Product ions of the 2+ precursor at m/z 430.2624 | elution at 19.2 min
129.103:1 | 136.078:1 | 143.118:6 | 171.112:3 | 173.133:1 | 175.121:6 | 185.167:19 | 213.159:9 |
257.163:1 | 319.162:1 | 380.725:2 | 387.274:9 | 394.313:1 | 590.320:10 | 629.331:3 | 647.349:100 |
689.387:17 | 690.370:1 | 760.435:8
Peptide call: VIGTNSLR, 90%
Modifications: none | Formula: C36H66N12O12 | Calculated monoisotopic mass: 858.4923 Da | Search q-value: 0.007
Labelled peaks: 143.12 is int. IG-CO, 171.11 is int. IG, 175.12 is y1, 185.17 is a2, 213.16 is b2, 380.73 is y7^2, 590.32 is y5, 629.33 is y6-H2O, 647.35 is y6, 760.44 is y7

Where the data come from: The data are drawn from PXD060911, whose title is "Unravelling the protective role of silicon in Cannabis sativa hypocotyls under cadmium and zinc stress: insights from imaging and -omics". Sample species: Cannabis sativa. Conditions of this sample: material: hypocotyl; treatment: cadmium + silicon. The proteins were cleaved with trypsin. Instrument = TripleTOF 6600; fragmentation = CID.